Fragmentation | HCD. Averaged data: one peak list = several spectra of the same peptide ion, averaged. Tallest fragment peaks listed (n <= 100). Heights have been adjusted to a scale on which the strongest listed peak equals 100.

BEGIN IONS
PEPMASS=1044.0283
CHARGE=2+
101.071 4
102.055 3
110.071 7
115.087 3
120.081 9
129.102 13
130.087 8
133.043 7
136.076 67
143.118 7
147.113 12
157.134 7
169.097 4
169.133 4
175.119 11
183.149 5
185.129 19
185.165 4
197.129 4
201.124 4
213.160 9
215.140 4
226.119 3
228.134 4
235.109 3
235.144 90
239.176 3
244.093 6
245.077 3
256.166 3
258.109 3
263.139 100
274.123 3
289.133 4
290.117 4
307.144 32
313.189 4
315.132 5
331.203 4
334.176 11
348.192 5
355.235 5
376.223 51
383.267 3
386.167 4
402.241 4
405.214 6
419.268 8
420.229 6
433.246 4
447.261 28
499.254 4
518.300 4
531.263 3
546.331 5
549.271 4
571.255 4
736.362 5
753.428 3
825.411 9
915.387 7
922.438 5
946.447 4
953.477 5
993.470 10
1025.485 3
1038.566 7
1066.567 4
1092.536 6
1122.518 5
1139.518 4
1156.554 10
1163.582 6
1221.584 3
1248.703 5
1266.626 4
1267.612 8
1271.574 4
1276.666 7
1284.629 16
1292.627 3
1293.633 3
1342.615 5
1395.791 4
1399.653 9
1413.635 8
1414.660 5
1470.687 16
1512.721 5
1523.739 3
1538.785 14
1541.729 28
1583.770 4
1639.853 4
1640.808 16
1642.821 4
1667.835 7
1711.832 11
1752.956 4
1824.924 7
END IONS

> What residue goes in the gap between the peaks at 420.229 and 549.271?
The observed gap, 129.042, agrees with the residue mass of glutamate (E), 129.043.

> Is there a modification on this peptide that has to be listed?
Yes. Present: a sodium ion in place of a proton on D14 and carbamidomethylation on C17.

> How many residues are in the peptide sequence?
Peptide length = 18 residues.

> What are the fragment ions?
mz,ion
147.113,y1 +K
307.144,y2 +C[Carbamidomethyl]
420.229,y3 +L
549.271,y4 +E
1284.629,y10
1399.653,y11 +D
1470.687,y12 +A
1541.729,y13 +A
1640.808,y14 +V
1711.832,y15 +A
1824.924,y16 +L
263.139,b2 +YV
376.223,b3 +L
447.261,b4 +A
546.331,b5 +V
1538.785,b14
1667.835,b15 +E
129.102,y1-H2O
130.087,y1-NH3
289.133,y2-H2O
290.117,y2-NH3
531.263,y4-H2O
1025.485,y8-H2O
1266.626,y10-H2O
1267.612,y10-NH3
235.144,a2
419.268,a4
1639.853,a15
157.134,internal LA-CO
185.129,internal LA
185.165,internal VL-CO
213.160,internal VL
244.093,internal DQ
258.109,internal AAD
274.123,internal LC[Carbamidomethyl]
313.189,internal AVAA
315.132,internal ADQ
355.235,internal LAVA
383.267,internal VLAV
386.167,internal AADQ
101.071,imm Q
102.055,imm E
120.081,imm F
133.043,imm C(cam)
136.076,imm Y

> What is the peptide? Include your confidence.
YVLAVAADQLPLFDELC[Carbamidomethyl]K and a sodium ion in place of a proton (+21.982 Da), position not fixed by the fragments
Posterior probability: 99%
Next best: nothing close

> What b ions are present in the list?
b2, b3, b4, b5, b14 and b15.

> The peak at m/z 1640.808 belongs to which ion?
m/z 1640.808 is labelled y14, which refers to the last 14 residues (VAADQLPLFDELCK), charge 1+.